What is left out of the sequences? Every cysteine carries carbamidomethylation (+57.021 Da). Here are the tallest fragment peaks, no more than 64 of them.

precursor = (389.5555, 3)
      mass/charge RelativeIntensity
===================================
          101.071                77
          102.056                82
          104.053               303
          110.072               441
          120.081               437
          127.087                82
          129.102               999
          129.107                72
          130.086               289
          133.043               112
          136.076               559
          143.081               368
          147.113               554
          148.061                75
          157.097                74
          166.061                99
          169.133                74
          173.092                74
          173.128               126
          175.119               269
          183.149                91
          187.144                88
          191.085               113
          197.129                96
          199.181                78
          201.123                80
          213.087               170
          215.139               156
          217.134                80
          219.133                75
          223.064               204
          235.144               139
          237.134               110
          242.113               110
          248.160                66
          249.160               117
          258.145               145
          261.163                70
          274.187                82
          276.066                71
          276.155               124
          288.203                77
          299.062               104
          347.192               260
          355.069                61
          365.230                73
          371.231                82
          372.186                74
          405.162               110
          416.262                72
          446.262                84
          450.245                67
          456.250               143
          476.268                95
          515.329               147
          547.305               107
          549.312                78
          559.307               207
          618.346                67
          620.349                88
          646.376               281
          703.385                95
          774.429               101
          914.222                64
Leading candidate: GVVHGVATVAEK (prob. 0.99)
Modifications: none
Calculated monoisotopic mass: 1165.6455 Da
Precursor mass error: -0.7 ppm
Bonds covered: 10 of 11
From protein: Alpha-synuclein (SNCA, P37840)
Protein's organism: Homo sapiens
Observed mass: 1165.645 Da
Order not shown by the fragments: G1-V2
Fragment matches:
mz,ion
102.056,imm. E
110.072,imm. H
129.102,a2
130.086,y1-NH3
147.113,y1
157.097,b2
258.145,y2-H2O
276.155,y2
347.192,y3
371.231,int(VATV)
446.262,y4
450.245,b5
456.250,y9^2
547.305,y5
549.312,b6
618.346,y6
620.349,b7
703.385,b8-H2O
774.429,y8

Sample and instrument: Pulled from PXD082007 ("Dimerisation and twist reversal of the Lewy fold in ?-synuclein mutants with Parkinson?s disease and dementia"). Taxonomy: Homo sapiens. Sample details: material: brain; extract: sarkosyl-insoluble fraction; clinical group: Parkinson's disease; method: label-free LC-MS/MS, Q Exactive Plus. The peptides come from proteins digested with trypsin. How were the ions fragmented? By HCD.